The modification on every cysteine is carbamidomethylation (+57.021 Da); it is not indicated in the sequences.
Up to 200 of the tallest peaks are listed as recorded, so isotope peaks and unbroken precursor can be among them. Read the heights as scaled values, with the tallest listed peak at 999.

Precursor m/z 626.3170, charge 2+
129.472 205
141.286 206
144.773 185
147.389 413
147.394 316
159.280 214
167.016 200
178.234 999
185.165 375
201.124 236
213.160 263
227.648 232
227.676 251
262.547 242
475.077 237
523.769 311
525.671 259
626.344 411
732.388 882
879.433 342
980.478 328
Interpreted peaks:
732.388 → y7
879.433 → y8
980.478 → y9
201.124 → b2
Putative peptide: LSATM(ox)SGINDVK (0.90)
Matched intensity: 25% | Source protein: ATPase WRNIP1-like (LOC113493283, A0A7E5VFC6) | Species: Trichoplusia ni | Observed mass: 1250.619 Da | Stretches of unproven order: L1-S2, S6-K12

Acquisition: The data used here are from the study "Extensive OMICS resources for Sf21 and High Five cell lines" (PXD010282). Species listed for the study: Spodoptera frugiperda and Trichoplusia ni. Experimental condition: strain: High Five; material: cells; extract: tryptic peptides, high pH reversed-phase prefractionated; method: MaxQuant Andromeda peak list, HCD FTMS. Protein digestion was performed with trypsin. Peaks come from MaxQuant's processed lists, in which most multiply charged fragments are given as 1+.